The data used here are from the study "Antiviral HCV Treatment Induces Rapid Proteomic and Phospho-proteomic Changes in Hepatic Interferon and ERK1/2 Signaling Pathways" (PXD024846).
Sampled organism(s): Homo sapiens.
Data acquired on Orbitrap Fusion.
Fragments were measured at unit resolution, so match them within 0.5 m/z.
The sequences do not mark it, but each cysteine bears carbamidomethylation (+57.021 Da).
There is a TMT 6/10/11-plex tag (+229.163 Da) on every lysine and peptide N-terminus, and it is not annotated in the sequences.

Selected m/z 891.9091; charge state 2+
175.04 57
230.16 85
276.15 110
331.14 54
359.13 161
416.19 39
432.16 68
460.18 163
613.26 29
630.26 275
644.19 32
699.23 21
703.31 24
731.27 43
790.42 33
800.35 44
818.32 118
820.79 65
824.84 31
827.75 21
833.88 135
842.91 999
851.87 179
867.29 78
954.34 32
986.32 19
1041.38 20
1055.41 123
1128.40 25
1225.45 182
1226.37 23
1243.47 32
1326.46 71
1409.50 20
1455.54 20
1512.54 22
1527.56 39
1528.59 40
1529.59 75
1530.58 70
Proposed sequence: ETPSSSPAS(+79.97)PQETR
Reliability: confident, 99%
Also possible: none
PTMs: phosphorylation on S9
Molecular formula: C67[13C]4H117N19[15N]O31P
Mass error: +0.0 ppm
Backbone bonds with an ion: 9 of 13
Residues whose order the peaks leave open: P3-S4, P7-A8, P10-E12
Fragment matches: y1+ at 175.04 | y2+ at 276.15 | y5+ at 630.26 | b1+ at 359.13 | b2+ at 460.18 | b4+ at 644.19 | b5+ at 731.27 | b6+ at 818.32 | b8+ at 986.32 | y6-H3PO4+ at 699.23 | y8-H3PO4+ at 867.29 | y9-H3PO4+ at 954.34 | y10-H3PO4+ at 1041.38 | y11-H3PO4+ at 1128.40 | y12-H3PO4+ at 1225.45 | y13-H3PO4+ at 1326.46 | b6-H2O+ at 800.35 | b9-H3PO4+ at 1055.41 | b12-H3PO4+ at 1409.50 | a1+ at 331.14 | a2+ at 432.16 | a5+ at 703.31 | a6+ at 790.42 | parent-H3PO4++ at 842.91